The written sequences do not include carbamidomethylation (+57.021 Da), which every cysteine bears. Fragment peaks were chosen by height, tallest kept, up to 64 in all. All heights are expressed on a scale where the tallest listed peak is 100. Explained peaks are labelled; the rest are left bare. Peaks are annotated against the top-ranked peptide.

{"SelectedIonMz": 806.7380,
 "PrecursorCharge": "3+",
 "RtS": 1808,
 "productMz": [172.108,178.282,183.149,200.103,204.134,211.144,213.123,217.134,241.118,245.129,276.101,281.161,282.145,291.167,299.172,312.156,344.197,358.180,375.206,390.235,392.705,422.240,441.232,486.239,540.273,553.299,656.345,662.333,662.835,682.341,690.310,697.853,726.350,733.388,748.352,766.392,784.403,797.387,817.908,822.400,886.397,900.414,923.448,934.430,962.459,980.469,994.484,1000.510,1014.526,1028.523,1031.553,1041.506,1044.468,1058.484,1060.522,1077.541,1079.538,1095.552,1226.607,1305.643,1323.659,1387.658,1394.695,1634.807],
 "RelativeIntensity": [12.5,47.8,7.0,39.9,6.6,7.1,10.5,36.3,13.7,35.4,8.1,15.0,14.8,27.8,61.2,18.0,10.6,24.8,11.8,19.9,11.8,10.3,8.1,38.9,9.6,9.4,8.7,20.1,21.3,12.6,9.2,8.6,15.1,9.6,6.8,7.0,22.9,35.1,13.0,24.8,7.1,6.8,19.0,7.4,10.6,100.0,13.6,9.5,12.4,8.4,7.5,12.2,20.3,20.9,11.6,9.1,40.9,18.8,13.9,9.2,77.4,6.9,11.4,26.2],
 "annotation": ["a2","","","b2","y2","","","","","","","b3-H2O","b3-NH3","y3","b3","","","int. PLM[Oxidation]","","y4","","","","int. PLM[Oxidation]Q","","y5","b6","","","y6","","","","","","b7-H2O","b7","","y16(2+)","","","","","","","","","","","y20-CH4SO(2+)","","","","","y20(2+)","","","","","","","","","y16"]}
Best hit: QAVPLM[Oxidation]QPEAPIVGTGMEYVSGK (0.90)
Mods: oxidation on M6 | Elemental formula: C106H172N26O34S2 | Precursor mass error: -2.0 ppm | Intensity explained: 31% | Bond coverage: 9 of 22 | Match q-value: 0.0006

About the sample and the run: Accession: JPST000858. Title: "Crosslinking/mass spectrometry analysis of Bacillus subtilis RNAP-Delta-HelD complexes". Sample details: organism: Bacillus subtilis; material: purified RNA polymerase complex; genotype: RNAP from helD and rpoE (delta) deletion strain; treatment: none (RNAP alone); extract: SEC-enriched crosslinked peptides; fraction: SEC fraction 6. Digestion enzyme: trypsin. Acquired on Orbitrap Fusion Lumos.